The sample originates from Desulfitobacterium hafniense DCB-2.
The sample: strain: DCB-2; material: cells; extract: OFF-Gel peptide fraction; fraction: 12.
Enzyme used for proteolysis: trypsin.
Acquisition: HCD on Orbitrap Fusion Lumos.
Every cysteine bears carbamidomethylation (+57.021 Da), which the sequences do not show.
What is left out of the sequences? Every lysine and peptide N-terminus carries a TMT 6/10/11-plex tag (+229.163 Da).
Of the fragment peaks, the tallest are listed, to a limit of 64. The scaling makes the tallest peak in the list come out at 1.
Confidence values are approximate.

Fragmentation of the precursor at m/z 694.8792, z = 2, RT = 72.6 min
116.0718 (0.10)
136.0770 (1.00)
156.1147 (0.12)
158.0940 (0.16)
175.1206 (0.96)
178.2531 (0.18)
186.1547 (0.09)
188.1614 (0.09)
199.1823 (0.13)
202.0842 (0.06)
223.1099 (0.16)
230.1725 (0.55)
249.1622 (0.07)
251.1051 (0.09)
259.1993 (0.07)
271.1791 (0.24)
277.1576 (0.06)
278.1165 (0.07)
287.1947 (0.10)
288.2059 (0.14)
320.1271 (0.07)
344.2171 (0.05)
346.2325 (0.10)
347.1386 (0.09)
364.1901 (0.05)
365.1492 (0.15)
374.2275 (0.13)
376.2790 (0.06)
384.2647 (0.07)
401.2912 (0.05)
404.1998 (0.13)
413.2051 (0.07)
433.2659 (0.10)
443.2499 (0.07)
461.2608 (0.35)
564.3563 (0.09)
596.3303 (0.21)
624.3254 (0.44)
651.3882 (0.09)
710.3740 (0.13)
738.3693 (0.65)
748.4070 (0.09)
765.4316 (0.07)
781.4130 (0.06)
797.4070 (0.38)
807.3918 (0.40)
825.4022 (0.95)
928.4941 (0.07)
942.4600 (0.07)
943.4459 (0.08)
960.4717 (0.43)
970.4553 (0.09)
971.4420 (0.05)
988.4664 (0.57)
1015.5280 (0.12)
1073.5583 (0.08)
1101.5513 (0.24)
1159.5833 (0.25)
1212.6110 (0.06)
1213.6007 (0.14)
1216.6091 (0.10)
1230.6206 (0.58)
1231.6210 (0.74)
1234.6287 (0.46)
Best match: GSSYNSYLIR
Reliability: 99%
Close rivals: none found
Calculated mass: 1387.7299 Da
Matched intensity: 73%
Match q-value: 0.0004
Protein match: Beta-lactamase domain protein (Dhaf_1187, B8G130)
Protein's organism: Desulfitobacterium hafniense
Residues the ladder does not order: none
Ion assignments:
| m/z | ion |
|---|---|
| 136.0770 | imm. Y |
| 158.0940 | y1-NH3 |
| 175.1206 | y1 |
| 202.0842 | int(NS) |
| 223.1099 | int(SY-CO) |
| 230.1725 | whole tag |
| 249.1622 | int(YL-CO) |
| 251.1051 | int(SY) |
| 259.1993 | a1 |
| 271.1791 | y2-NH3 |
| 277.1576 | int(YL) |
| 278.1165 | int(YN) |
| 287.1947 | b1 |
| 288.2059 | y2 |
| 346.2325 | a2 |
| 347.1386 | int(SYN-H2O) |
| 364.1901 | int(SYL) |
| 365.1492 | int(SYN) |
| 374.2275 | b2 |
| 384.2647 | y3-NH3 |
| 401.2912 | y3 |
| 433.2659 | a3 |
| 443.2499 | b3-H2O |
| 461.2608 | b3 |
| 564.3563 | y4 |
| 596.3303 | a4 |
| 624.3254 | b4 |
| 651.3882 | y5 |
| 710.3740 | a5 |
| 738.3693 | b5 |
| 748.4070 | y6-NH3 |
| 765.4316 | y6 |
| 797.4070 | a6 |
| 807.3918 | b6-H2O |
| 825.4022 | b6 |
| 928.4941 | y7 |
| 960.4717 | a7 |
| 970.4553 | b7-H2O |
| 971.4420 | b7-NH3 |
| 988.4664 | b7 |
| 1015.5280 | y8 |
| 1073.5583 | a8 |
| 1101.5513 | b8 |